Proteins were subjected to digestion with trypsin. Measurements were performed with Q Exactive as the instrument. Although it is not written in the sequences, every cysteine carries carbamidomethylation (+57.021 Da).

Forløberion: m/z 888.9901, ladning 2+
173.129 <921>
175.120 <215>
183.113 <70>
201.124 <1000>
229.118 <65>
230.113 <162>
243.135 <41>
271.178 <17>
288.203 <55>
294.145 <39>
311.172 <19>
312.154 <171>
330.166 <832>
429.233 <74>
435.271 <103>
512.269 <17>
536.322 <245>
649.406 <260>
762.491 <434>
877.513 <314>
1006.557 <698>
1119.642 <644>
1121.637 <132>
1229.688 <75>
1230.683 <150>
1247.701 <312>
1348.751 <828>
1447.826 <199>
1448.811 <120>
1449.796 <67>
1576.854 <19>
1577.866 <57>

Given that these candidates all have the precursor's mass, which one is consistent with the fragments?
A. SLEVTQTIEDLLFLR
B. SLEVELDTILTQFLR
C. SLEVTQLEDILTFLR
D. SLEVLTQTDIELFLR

SLEVTQLEDILTFLR, choice C.

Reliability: almost certain
Annotation: 173.129 = a2+ | 175.120 = y1+ | 183.113 = b2-H2O+ | 201.124 = b2+ | 229.118 = EV internal | 230.113 = TQ internal | 243.135 = LE internal | 271.178 = y2-NH3+ | 288.203 = y2+ | 312.154 = b3-H2O+ | 330.166 = b3+ | 429.233 = b4+ | 435.271 = y3+ | 512.269 = b5-H2O+ | 536.322 = y4+ | 649.406 = y5+ | 762.491 = y6+ | 877.513 = y7+ | 1006.557 = y8+ | 1119.642 = y9+ | 1229.688 = y10-H2O+ | 1230.683 = y10-NH3+ | 1247.701 = y10+ | 1348.751 = y11+ | 1447.826 = y12+ | 1576.854 = y13+